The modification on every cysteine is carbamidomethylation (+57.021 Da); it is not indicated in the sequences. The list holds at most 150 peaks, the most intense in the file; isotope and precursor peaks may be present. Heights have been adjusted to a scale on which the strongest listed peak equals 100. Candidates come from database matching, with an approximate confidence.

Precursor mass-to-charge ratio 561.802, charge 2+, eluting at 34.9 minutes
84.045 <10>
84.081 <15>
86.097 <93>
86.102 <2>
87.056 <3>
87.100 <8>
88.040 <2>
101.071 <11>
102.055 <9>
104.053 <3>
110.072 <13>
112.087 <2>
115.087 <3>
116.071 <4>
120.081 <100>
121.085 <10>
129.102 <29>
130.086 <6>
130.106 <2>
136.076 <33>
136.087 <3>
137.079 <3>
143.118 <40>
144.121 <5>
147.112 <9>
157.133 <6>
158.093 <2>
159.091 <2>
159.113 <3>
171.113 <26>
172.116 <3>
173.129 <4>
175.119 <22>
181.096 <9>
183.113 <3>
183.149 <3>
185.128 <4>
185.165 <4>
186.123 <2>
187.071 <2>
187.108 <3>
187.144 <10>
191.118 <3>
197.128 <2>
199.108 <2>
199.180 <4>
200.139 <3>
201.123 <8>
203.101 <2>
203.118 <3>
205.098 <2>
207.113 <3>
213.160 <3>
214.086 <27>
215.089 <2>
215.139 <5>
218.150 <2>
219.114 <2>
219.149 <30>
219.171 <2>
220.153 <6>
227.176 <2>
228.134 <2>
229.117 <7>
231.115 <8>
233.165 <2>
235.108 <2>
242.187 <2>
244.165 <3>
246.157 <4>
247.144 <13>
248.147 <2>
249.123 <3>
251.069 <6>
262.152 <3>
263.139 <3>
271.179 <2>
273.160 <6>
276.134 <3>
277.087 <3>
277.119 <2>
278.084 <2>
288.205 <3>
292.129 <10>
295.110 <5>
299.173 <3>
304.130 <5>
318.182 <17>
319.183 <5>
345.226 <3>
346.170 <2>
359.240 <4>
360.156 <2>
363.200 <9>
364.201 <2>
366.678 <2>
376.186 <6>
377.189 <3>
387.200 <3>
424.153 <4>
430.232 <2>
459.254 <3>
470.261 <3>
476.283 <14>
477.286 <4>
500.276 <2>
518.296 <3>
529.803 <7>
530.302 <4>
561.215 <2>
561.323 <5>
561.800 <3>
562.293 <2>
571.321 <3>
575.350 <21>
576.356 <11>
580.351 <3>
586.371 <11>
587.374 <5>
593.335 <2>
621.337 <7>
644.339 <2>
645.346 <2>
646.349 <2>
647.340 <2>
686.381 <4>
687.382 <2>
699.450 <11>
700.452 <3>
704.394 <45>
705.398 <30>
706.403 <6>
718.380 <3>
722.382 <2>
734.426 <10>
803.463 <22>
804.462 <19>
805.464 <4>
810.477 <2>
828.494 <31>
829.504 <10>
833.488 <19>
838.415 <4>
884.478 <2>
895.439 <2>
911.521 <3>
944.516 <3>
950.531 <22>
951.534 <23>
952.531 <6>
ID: FM[Oxidation]ELNLLAR
Probability correct: 99%
Modified residues: oxidation on M2
Formula: C50H83N13O14S
Calculated monoisotopic mass: 1121.5903 Da
Explained intensity: 31%
Cleavages seen: 6 of 8
Explained peaks:
y1: 175.119
y2: 246.157
y3: 359.240
y5: 586.371
y6: 699.450
y7: 828.494
b2: 295.110
b3: 424.153
y1-NH3: 158.093
y7-H2O: 810.477
b2-CH4SO: 231.115
b3-CH4SO: 360.156
precursor-CH4SO++: 529.803
precursor++: 561.800
int(ELNL): 470.261
imm(E-H2O): 84.045
imm(L/I): 86.097
imm(N): 87.056
imm(E): 102.055
imm(M): 104.053
imm(R-NH3): 112.087
imm(F): 120.081
imm(L/I) iso1: 87.100
imm(F) iso1: 121.085
precursor-CH4SO++ iso1: 530.302
y5 iso1: 587.374
y6 iso1: 700.452
y7 iso1: 829.504
Probably co-isolated: AVFVEVLTSR (2+, m/z 560.82): b2 171.113, y2 262.152, b3 318.182, y3 363.200, y4 476.283, y5 575.350, y6 704.394, y7 803.463, y8 950.531

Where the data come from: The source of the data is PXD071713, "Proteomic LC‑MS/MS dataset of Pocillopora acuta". The sample is from Pocillopora acuta. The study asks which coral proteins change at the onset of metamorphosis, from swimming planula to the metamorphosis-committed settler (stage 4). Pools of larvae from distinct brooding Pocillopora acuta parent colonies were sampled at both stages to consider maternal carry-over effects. Sample conditions: material: whole larvae (pool of 10); time: planula larva. The sample was digested using trypsin. Spectra were recorded on Q Exactive HF using HCD fragmentation.